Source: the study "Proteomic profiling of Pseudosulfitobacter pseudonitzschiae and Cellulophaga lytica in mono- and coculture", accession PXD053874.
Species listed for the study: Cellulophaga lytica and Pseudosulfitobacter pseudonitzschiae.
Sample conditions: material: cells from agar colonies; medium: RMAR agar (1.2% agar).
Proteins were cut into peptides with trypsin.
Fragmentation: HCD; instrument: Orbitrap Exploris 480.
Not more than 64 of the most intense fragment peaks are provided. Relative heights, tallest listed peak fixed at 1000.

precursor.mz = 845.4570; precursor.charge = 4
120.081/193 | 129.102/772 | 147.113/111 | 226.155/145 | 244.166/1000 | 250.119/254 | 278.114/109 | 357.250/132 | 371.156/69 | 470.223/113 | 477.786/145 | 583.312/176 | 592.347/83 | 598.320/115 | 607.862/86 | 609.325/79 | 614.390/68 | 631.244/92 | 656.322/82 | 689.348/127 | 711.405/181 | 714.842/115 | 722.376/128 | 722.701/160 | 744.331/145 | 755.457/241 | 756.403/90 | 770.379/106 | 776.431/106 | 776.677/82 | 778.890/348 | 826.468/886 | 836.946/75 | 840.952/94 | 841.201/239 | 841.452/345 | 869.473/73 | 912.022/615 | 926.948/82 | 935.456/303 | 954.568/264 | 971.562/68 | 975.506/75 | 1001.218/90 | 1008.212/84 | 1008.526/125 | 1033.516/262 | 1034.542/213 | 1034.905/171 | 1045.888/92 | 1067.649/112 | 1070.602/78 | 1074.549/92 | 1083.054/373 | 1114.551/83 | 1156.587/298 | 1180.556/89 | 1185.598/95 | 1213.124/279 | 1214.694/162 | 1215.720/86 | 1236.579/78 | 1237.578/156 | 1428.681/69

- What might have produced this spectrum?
  #1 NYTDHIKELANEKPTDPVVFIKPDSAVLPK, high

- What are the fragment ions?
  244.166: y2, 826.468: y8, 129.102: y1-H2O, 912.022: y17 2+, 1083.054: b19 2+, 778.890: b13 2+, 841.452: prec-NH3 4+ iso1, 935.456: b16 2+, 1156.587: b20 2+, 1213.124: b21 2+, 954.568: y9, 1033.516: b18 2+, 250.119: a2, 755.457: y14 2+, 841.201: prec-NH3 4+, 120.081: imm(F), 711.405: y7-H2O, 583.312: int(PDSAVL), 477.786: y9 2+, 744.331: b6, 226.155: y2-H2O, 357.250: y3, 722.376: b19 3+, 689.348: b18 3+, 714.842: b12 2+, 470.223: int(PDSAV), 1067.649: y10, 147.113: y1, 278.114: b2, 770.379: b13-NH3 2+, 1185.598: b10, 840.952: prec-H2O 4+, 1074.549: b19-NH3 2+, 1045.888: b28 3+, 631.244: b5, 607.862: y11 2+, 1114.551: b9, 926.948: b16-NH3 2+, 656.322: b17 3+, 609.325: int(PTDPVV), 1428.681: b12, 371.156: int(PDSA), 614.390: y6